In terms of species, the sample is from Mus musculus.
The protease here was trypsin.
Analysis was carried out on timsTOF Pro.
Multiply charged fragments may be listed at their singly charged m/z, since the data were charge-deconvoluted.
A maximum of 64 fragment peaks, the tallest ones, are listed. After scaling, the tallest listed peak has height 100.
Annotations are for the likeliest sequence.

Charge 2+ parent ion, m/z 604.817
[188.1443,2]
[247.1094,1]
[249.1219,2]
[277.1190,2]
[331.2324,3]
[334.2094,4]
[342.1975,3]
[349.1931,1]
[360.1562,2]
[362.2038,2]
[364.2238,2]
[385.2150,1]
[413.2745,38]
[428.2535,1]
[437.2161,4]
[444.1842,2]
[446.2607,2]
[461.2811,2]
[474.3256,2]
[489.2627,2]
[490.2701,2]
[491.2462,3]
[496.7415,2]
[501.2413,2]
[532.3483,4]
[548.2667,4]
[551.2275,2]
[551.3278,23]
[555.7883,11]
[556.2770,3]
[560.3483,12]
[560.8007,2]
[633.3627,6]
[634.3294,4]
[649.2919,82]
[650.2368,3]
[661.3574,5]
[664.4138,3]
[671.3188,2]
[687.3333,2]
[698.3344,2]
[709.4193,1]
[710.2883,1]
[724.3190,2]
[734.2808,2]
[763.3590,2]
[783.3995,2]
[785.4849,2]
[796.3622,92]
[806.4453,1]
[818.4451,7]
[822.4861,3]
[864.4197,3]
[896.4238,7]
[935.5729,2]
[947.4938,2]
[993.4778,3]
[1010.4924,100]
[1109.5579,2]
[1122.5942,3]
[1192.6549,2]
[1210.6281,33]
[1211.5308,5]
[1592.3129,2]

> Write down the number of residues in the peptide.
A total of 9 residues.

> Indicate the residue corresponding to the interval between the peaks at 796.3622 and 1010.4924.
Observed difference: 214.1302. Matching residue: lysine (K) with hydroxyisobutyrylation. Residue mass: 214.1317.

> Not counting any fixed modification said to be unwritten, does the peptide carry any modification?
Yes, it bears hydroxyisobutyrylation on K3.

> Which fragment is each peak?
437.22 is y3 +FDR | 649.29 is y5 +PD | 796.36 is y6 +F | 1010.49 is y7 +K[hydroxyisobutyryl] | 1109.56 is y8 +V | 413.27 is b3 +VVK[hydroxyisobutyryl] | 560.35 is b4 +F | 496.74 is y7-H2O²⁺ | 532.35 is a4 | 334.21 is internal-K[hydroxyisobutyryl]F-CO | 360.16 is internal-FPD | 362.20 is internal-K[hydroxyisobutyryl]F

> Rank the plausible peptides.
VVK[hydroxyisobutyryl]FPDFDR, 0.90

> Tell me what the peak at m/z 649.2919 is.
The peak at m/z 649.2919 belongs to y5, i.e. the last 5 residues (PDFDR), charge 1+.

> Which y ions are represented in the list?
y3, y5, y6, y7 and y8.

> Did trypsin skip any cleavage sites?
The peptide contains none.

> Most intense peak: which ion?
Assignment for m/z 1010.4924: y7, i.e. the last 7 residues (KFPDFDR), charge 1+.